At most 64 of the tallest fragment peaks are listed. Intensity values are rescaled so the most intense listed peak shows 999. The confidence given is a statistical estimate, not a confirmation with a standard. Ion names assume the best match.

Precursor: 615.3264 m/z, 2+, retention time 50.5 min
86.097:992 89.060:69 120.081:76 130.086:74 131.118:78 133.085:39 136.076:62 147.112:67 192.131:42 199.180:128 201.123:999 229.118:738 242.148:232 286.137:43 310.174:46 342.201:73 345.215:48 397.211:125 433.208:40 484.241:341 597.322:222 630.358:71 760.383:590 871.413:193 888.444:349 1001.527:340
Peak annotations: y1 +K at 147.11 | y2 +Y at 310.17 | y3 +S at 397.21 | y4 +S at 484.24 | y5 +L at 597.32 | y6 +Y at 760.38 | y7 +Q at 888.44 | y8 +L at 1001.53 | b2 +DL at 229.12 | b3 +L at 342.20 | y1-NH3 at 130.09 | y7-NH3 at 871.41 | a2 at 201.12 | internal-LQ at 242.15 | imm(L/I) at 86.10 | imm(Y) at 136.08
Potential peptides:
* DLLQYLSSYK | very high, 99%
Modified residues: none
Formula: C57H88N12O18
Theoretical neutral mass: 1228.6340 Da
Precursor mass error: +3.5 ppm
Source protein: PBZ-type domain-containing protein (NEZAVI_LOCUS7658, A0A9P0H9T7)
Species: Nezara viridula
Neutral mass: 1228.638 Da
Order not fixed by the main ion series: D1-L2

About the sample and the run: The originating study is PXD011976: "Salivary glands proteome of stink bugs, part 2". organism=Nezara viridula. The sample: material: salivary glands; sex and stage: mature female; extract: soluble protein extract, trypsin digest. Digestion: trypsin. Instrument of acquisition: Q Exactive Plus.